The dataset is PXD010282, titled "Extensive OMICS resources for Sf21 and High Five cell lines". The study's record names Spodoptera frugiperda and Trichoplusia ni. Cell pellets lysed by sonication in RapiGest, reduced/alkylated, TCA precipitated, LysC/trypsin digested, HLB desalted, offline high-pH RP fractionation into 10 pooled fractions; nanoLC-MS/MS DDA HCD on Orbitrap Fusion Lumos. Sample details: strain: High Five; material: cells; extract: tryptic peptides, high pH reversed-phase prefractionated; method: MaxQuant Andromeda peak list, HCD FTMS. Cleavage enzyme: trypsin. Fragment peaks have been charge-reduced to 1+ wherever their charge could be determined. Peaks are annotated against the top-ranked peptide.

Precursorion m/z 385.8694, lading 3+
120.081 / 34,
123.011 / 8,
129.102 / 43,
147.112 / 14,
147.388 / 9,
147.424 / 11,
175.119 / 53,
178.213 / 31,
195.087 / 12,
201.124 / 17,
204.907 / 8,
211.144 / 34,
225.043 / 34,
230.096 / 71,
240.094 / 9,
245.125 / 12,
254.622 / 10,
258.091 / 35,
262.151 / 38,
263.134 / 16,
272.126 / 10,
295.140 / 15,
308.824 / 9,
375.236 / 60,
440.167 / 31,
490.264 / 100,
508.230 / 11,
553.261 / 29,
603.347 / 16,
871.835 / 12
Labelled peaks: y4 490.264, y3 375.236, y1 175.119, y2 262.151, b4 440.167, b5 553.261, internal LS 201.124, y5 603.347, y2-NH3 245.125, internal HG 195.087
Top candidate: MNHGLLDLSR - very high, 99%
PTMs: none | Elemental formula: C48H82N16O15S | Theoretical neutral mass: 1154.5866 Da | Error: -0.2 ppm | Intensity explained: 46% | Cleavages seen: 6 of 9 | Protein: Patj homolog (LOC113496563, A0A7E5VTF8) | Neutral mass: 1154.586 Da | Stretches of unproven order: M1-G4